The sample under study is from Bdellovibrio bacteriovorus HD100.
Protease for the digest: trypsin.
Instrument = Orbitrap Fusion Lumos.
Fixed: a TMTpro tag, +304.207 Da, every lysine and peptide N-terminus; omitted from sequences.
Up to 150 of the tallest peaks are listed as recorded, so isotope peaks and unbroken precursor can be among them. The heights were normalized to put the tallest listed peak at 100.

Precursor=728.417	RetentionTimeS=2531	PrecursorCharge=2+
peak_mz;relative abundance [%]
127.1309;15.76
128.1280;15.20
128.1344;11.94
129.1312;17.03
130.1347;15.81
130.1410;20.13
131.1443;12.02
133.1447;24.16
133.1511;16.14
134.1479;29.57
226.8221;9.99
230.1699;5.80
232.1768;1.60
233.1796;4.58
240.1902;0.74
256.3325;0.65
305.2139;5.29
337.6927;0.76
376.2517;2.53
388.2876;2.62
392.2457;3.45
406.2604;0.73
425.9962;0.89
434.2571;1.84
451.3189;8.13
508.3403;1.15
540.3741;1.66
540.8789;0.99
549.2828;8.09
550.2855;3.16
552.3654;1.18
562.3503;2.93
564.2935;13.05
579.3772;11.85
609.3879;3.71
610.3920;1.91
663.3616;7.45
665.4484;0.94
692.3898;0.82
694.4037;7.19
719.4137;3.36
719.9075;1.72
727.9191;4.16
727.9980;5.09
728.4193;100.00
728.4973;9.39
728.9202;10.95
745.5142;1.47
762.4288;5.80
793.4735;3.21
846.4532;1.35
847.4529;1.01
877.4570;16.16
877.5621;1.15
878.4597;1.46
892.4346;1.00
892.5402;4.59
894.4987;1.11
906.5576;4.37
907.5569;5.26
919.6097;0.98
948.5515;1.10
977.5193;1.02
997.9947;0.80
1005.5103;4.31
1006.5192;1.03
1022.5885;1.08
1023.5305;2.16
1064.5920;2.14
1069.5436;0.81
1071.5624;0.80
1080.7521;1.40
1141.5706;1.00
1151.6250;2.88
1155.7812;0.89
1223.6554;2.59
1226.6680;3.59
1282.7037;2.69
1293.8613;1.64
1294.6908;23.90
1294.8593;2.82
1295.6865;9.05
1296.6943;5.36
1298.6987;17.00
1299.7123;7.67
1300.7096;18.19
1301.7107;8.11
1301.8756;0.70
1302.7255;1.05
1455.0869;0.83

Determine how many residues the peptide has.
Length: 8 residues.

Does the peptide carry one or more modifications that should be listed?
No, nothing to report.

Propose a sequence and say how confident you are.
  SGDVVDQK, 0.99

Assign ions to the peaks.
{"127.1309": "reporter ion", "128.1280": "reporter ion", "128.1344": "reporter ion", "129.1312": "reporter ion", "130.1347": "reporter ion", "130.1410": "reporter ion", "131.1443": "reporter ion", "133.1447": "reporter ion", "133.1511": "reporter ion", "134.1479": "reporter ion", "305.2139": "cleaved tag", "392.2457": "b(1)", "451.3189": "y(1)", "562.3503": "y(2)-NH3", "564.2935": "b(3)", "579.3772": "y(2)", "663.3616": "b(4)", "694.4037": "y(3)", "719.4137": "p-H2O^2", "728.4193": "p^2", "728.9202": "p^2+i", "762.4288": "b(5)", "793.4735": "y(4)", "877.4570": "b(6)", "878.4597": "b(6)+i", "892.5402": "y(5)", "977.5193": "a(7)", "1005.5103": "b(7)", "1006.5192": "b(7)+i", "1064.5920": "y(7)"}

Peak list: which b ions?
b1, b3, b4, b5, b6 and b7.